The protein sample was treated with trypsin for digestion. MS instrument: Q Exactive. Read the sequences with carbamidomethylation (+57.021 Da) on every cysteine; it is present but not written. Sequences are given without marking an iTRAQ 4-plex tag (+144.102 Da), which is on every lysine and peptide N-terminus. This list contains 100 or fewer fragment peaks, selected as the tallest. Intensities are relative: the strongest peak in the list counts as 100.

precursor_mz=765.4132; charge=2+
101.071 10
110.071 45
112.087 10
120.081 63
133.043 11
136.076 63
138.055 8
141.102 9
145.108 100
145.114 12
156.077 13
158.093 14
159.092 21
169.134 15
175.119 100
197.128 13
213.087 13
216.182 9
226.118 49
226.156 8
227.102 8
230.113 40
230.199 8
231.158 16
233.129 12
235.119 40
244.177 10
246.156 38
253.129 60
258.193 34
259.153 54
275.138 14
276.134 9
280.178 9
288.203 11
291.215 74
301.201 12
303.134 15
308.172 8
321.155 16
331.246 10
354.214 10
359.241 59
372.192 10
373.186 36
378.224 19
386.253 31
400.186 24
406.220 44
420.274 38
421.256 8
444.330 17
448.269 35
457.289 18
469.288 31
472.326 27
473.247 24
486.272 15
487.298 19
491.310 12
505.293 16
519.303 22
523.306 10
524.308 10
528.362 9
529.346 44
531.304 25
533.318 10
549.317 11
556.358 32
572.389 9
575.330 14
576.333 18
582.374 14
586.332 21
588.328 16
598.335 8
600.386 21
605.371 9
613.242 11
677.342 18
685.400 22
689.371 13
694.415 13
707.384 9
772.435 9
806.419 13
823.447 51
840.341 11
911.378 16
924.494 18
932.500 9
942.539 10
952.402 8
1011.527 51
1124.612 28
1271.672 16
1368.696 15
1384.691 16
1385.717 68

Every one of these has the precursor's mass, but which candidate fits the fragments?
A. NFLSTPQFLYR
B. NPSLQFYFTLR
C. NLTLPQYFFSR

Option A: NFLSTPQFLYR. A count of matched b and y ions gives 12 for A, 4 for B and 3 for C.

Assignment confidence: 99%
Interpreted peaks:
101.071: Q immonium
112.087: R-NH3 immonium
120.081: F immonium
136.076: Y immonium
145.108: whole tag
158.093: y1-NH3
175.119: y1
231.158: a1
259.153: b1
321.155: y2-NH3
373.186: int PQF
378.224: a2
406.220: b2
486.272: int PQFL
491.310: a3
519.303: b3
588.328: b4-H2O
598.335: y4
689.371: b5-H2O
707.384: b5
806.419: y6-NH3
823.447: y6
924.494: y7
932.500: b7
1011.527: y8
1124.612: y9
1271.672: y10